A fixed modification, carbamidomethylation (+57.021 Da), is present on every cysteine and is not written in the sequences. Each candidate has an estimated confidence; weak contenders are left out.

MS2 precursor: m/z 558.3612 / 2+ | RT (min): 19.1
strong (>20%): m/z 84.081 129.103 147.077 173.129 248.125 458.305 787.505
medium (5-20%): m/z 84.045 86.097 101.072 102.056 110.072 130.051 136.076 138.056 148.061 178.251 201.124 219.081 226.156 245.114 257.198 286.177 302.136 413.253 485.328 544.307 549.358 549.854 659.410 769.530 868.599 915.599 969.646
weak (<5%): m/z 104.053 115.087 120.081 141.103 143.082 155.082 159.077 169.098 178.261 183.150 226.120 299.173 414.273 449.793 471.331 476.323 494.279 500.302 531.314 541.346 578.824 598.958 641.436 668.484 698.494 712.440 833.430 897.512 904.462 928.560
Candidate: SLKKKLGLTQ
Confidence: secure
PTMs: none | Calculated monoisotopic mass: 1114.7074 Da | Mass error: +0.4 ppm | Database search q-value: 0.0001 | Observed mass: 1114.708 Da
Explained peaks: 84.05 = imm Q-NH3, 84.08 = imm K-NH3, 86.10 = imm L/I, 101.07 = imm Q, 130.05 = y_1-NH3, 147.08 = y_1, 173.13 = a_2, 201.12 = b_2, 248.13 = y_2, 257.20 = int(KK), 449.79 = y_8-NH3^2, 458.31 = y_8^2, 476.32 = b_9-H2O^2, 485.33 = b_9^2, 531.31 = y_5, 549.36 = p-H2O^2, 549.85 = p-NH3^2, 659.41 = y_6, 698.49 = b_6, 787.51 = y_7, 868.60 = b_8, 915.60 = y_8, 969.65 = b_9

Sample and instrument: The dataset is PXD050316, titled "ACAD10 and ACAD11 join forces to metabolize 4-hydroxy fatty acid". This one is from Homo sapiens. The sample: material: cell lysate affinity pull-down; extract: anti-HA pull-down. Protease: Glu-C. Mass spectrometer: Orbitrap Fusion Lumos. Fragmentation method: HCD.